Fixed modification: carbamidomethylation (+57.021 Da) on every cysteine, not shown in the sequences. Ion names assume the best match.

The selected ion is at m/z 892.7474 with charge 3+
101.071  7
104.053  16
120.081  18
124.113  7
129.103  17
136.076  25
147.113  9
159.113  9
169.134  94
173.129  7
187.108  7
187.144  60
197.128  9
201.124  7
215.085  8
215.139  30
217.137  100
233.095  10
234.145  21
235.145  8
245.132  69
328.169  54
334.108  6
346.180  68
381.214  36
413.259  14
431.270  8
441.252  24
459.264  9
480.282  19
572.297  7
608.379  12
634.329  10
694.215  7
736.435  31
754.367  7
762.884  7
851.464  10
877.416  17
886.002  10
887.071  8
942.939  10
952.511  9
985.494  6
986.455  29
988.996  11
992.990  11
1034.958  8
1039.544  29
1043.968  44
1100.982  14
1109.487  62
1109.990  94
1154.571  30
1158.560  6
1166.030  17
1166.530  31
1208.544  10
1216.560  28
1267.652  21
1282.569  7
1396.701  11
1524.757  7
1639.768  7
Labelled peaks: y(1)+ +K (147.113), y(2)+ +S (234.145), y(3)+ +F (381.214), y(4)+ +V (480.282), y(5)+ +K (608.379), y(7)+ +GA (736.435), y(8)+ +D (851.464), y(9)+ +T (952.511), y(10)+ +S (1039.544), y(11)+ +D (1154.571), y(12)+ +L (1267.652), y(12)++ (634.329), y(13)+ +E (1396.701), y(14)+ +Q (1524.757), y(14)++ (762.884), y(16)++ +ND (877.416), y(17)++ +M (942.939), y(18)++ +S (986.455), y(19)++ +D (1043.968), y(20)++ +M (1109.487), y(21)++ +I (1166.030), y(22)++ +T (1216.560), b(2)+ +LM (245.132), b(3)+ +T (346.180), b(4)+ +I (459.264), y(1)-H2O+ (129.103), y(14)-NH3++ (754.367), y(19)-H2O++ (1034.958), y(20)-NH3++ (1100.982), b(3)-H2O+ (328.169), b(4)-H2O+ (441.252), b(5)-H2O+ (572.297), a(2)+ (217.137), a(4)+ (431.270), prec-NH3+++ (887.071), internal TI-CO (187.144), internal TI-H2O (197.128), internal MT-H2O (215.085), internal TI (215.139), internal MT (233.095), internal MDS (334.108), Imm-Q (101.071), Imm-M (104.053), Imm-F (120.081), y(20)++ M+1 (1109.990), y(21)++ M+1 (1166.530)
Top candidate: LMTIMDSMNDQELDSTDGAKVFSK
Probability correct: 99%
Modified residues: none; Chemical formula: C111H182N28O42S3; Calculated monoisotopic mass: 2675.2129 Da; Explained intensity: 82%; Bond coverage: 20 of 23; Order taken from the database: L1-M2, N9-D10, G18-A19

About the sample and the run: Source organism: Homo sapiens. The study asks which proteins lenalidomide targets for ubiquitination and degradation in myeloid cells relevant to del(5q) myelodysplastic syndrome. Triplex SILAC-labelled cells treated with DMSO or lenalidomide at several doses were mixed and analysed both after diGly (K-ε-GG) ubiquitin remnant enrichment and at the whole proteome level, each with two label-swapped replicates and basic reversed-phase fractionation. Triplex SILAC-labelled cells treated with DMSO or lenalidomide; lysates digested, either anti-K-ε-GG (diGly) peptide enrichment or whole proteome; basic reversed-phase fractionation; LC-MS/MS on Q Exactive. Sample conditions: extract: whole proteome; method: triplex SILAC (light/medium/heavy), basic reversed-phase fractionation, Q Exactive; silac mix: light DMSO, medium lenalidomide 1 uM, heavy lenalidomide 10 uM; fraction: 09. Proteolysis was carried out with trypsin. For these spectra the fragmentation method was HCD.